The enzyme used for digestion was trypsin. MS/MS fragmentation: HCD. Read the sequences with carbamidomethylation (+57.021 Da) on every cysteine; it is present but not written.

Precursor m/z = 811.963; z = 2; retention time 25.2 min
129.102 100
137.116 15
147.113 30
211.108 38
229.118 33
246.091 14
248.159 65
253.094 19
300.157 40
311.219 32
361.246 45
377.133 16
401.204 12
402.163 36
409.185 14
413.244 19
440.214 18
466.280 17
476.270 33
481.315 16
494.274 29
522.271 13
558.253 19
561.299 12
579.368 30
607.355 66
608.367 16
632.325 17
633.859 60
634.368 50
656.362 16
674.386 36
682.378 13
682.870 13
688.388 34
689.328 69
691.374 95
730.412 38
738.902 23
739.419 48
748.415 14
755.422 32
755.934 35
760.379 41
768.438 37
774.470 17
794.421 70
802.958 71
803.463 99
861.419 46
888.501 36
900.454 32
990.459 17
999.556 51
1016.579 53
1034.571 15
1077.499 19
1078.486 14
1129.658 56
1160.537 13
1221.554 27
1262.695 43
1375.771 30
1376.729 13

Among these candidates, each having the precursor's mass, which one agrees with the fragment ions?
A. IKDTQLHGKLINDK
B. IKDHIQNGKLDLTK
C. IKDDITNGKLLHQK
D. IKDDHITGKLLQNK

Answer: B

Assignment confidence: 0.99
Peak annotations:
129.10: y1-H2O
147.11: y1
229.12: internal-LD
248.16: y2
253.09: internal-DH
361.25: y3
476.27: y4
494.27: b4
607.36: b5
633.86: y11++
682.38: y12-H2O++
682.87: y12-NH3++
688.39: b12++
691.37: y12++
738.90: b13++
755.42: y13++
774.47: y7
802.96: prec-H2O++
803.46: prec-NH3++
888.50: y8
999.56: y9-NH3
1016.58: y9
1034.57: b9
1129.66: y10
1262.70: b11
1375.77: b12